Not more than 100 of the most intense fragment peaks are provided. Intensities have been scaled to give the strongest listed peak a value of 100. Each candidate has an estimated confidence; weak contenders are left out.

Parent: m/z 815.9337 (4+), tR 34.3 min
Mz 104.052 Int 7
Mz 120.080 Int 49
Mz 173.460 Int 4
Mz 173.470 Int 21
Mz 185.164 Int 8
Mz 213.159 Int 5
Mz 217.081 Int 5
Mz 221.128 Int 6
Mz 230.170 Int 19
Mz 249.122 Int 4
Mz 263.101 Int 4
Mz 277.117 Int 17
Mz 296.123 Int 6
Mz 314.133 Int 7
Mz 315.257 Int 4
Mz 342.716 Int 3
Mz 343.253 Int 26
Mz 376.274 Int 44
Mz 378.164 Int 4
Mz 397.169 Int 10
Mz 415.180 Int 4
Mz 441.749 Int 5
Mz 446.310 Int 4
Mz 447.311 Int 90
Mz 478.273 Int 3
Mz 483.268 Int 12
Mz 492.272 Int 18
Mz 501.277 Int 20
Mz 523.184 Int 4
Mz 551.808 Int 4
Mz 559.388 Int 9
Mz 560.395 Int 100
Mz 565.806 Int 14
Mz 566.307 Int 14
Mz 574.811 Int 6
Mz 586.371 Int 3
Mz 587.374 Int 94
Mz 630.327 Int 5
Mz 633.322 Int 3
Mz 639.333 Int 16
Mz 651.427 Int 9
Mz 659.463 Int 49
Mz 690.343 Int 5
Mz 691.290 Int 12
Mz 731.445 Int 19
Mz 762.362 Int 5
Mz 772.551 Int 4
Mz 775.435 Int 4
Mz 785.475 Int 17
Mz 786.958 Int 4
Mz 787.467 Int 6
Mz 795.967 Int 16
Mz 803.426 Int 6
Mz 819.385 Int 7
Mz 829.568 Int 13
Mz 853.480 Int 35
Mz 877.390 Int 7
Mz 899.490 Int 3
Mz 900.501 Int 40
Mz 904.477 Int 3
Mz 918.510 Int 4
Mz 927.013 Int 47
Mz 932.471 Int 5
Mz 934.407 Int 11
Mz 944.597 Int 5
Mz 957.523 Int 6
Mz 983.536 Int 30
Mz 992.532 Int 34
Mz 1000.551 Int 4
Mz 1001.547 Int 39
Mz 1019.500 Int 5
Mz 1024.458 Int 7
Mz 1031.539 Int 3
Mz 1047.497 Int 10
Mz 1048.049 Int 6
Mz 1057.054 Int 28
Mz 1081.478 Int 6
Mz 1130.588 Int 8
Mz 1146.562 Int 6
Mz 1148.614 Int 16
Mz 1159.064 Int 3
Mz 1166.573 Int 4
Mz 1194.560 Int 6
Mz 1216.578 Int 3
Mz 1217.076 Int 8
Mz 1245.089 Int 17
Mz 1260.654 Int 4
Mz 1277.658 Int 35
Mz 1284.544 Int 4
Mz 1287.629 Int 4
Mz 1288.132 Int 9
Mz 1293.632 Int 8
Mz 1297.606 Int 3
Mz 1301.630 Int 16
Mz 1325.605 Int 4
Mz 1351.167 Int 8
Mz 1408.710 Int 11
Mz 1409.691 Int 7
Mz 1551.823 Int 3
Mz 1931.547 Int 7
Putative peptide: [TMT6plex]-LPFPTDTFEMFDEC[Carbamidomethyl]K[TMT6plex]DGLVLAK[TMT6plex] - 99%
Theoretical neutral mass: 3259.7117 Da; Precursor mass error: -1.9 ppm; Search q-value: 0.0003; Taxon: Chaetomium thermophilum; Observed mass: 3259.706 Da
Peak annotations: 560.395: y3, 587.374: b3, 447.311: y2, 659.463: y4, 120.080: immonium F, 927.013: y12^2, 376.274: y1, 900.501: b6, 1001.547: b7, 1277.658: b9, 853.480: y11^2, 992.532: y13^2, 983.536: b7-H2O, 1057.054: y14^2, 343.253: b1, 731.445: y9^2, 230.170: intact tag, 277.117: internal FE, 785.475: b5, 1245.089: b17^2, 1148.614: b8, 1301.630: b18^2, 795.967: y10^2, 829.568: y6, 691.290: internal PTDTFE, 1408.710: b10, 651.427: y8^2, 185.164: internal LV-CO, 1130.588: y15^2, 1351.167: b19^2, 1217.076: b16^2 13C, 104.052: immonium M, 314.133: internal PTD, 787.467: y10-H2O^2 13C, 296.123: internal PTD-H2O, 221.128: internal TF-CO, 1048.049: y14-H2O^2, 762.362: internal DEC[Carbamidomethyl]K[TMT6plex], 944.597: y7, 213.159: internal LV, 690.343: internal C[Carbamidomethyl]K[TMT6plex]DG, 217.081: internal TD, 415.180: internal PTDT, 786.958: y10-H2O^2, 772.551: y5, 315.257: a1, 249.122: internal TF, 378.164: internal TFE, 263.101: internal FD, 523.184: internal EMFD, 1159.064: b15^2, 1216.578: b16^2, 633.322: internal C[Carbamidomethyl]K[TMT6plex]D

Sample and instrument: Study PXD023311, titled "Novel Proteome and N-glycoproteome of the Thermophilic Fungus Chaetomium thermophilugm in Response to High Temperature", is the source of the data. The sample under study is from Thermochaetoides thermophila. Digestion was done with trypsin. Data were collected with HCD fragmentation on Q Exactive Plus.